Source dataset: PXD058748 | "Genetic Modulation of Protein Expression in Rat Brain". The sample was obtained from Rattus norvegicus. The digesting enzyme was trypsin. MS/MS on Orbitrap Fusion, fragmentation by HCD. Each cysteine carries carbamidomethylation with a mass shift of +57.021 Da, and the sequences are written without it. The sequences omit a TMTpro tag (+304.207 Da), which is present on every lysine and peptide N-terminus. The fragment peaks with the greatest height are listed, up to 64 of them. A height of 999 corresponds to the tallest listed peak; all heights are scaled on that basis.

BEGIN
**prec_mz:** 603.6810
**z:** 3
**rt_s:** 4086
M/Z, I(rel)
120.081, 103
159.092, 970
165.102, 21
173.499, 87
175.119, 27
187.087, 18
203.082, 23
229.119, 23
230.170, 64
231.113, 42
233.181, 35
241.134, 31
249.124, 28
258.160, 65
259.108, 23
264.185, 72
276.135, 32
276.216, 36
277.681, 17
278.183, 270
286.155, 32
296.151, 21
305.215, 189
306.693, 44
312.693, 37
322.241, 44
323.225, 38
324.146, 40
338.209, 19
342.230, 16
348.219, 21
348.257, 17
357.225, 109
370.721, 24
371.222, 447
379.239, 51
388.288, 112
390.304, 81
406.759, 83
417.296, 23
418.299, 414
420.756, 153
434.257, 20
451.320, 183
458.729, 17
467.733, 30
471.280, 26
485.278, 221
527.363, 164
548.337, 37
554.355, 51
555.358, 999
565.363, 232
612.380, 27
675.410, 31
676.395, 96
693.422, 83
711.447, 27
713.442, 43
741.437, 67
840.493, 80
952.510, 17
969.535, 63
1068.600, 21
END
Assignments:
451.32: y1+
565.36: y2+
693.42: y3+
1068.60: y6+
418.30: b1+
555.36: b2+
278.18: b2++
741.44: b3+
371.22: b3++
420.76: b4++
485.28: b5++
548.34: y2-NH3+
675.41: y3-H2O+
676.40: y3-NH3+
952.51: y5-NH3+
390.30: a1+
527.36: a2+
713.44: a3+
229.12: VE internal
258.16: WV-CO internal
276.14: FQ internal
286.16: WV internal
296.15: HW-CO internal
324.15: HW internal
120.08: Imm-F
159.09: Imm-W
305.22: intact tag
Sequence: LHWVEFQNK, probability 99%
Mods: only the fixed ones; Explained intensity: 77%; Bond coverage: 8 of 8; Stretches of unproven order: none